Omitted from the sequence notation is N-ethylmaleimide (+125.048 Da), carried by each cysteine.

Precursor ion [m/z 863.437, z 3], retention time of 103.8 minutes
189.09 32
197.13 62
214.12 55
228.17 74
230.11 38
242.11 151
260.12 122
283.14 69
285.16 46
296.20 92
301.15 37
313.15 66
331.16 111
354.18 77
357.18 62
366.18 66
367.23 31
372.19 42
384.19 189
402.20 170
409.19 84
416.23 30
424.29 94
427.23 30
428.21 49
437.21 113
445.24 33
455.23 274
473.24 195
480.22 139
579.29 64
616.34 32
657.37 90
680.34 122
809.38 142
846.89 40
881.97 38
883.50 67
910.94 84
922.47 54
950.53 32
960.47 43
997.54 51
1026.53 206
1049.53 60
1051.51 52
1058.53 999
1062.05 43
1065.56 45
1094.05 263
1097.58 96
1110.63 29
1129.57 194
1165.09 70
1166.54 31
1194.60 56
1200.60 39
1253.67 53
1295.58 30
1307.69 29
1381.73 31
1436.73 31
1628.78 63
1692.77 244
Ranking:
- TSAAAAPVVKPQTAEDELETVASM(+15.99)R 99%
Modifications: oxidation on M24
Theoretical neutral mass: 2587.2799 Da
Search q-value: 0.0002
Organism: Drosophila melanogaster
Neutral mass: 2587.289 Da
Stretches of unproven order: T1-S2, P7-V8, P11-A14, S23-R25
Peak identities:
189.09 32 b2
197.13 62 int PV
214.12 55 int AAA
228.17 74 int VK
230.11 38 int QT
242.11 151 b3-18
260.12 122 b3
283.14 69 int QTA-18
285.16 46 int AAAA
296.20 92 int PVV
301.15 37 int QTA
313.15 66 b4-18
331.16 111 b4
354.18 77 unassigned
357.18 62 unassigned
366.18 66 unassigned
367.23 31 int APVV
372.19 42 unassigned
384.19 189 b5-18
402.20 170 b5
409.19 84 y3
416.23 30 y4-64
424.29 94 int PVVK
427.23 30 unassigned
428.21 49 unassigned
437.21 113 unassigned
445.24 33 a6
455.23 274 b6-18
473.24 195 b6
480.22 139 y4
579.29 64 y5
616.34 32 y6-64
657.37 90 unassigned
680.34 122 y6
809.38 142 y7
846.89 40 y15^2
881.97 38 unassigned
883.50 67 unassigned
910.94 84 y16^2
922.47 54 y8
950.53 32 unassigned
960.47 43 y17^2
997.54 51 unassigned
1026.53 206 y19-64^2
1049.53 60 y19-18^2
1051.51 52 y9
1058.53 999 y19^2
1062.05 43 y20-64^2
1065.56 45 unassigned
1094.05 263 y20^2
1097.58 96 y21-64^2
1110.63 29 unassigned
1129.57 194 y21^2
1165.09 70 y22^2
1166.54 31 y10
1194.60 56 unassigned
1200.60 39 y23^2
1253.67 53 unassigned
1295.58 30 y11
1307.69 29 unassigned
1381.73 31 unassigned
1436.73 31 unassigned
1628.78 63 y15-64
1692.77 244 y15

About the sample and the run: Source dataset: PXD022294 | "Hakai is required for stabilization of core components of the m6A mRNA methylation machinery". Sample: Drosophila melanogaster. Digestion was done with trypsin. The measurements used Q Exactive Plus as the mass spectrometer and HCD for fragmentation.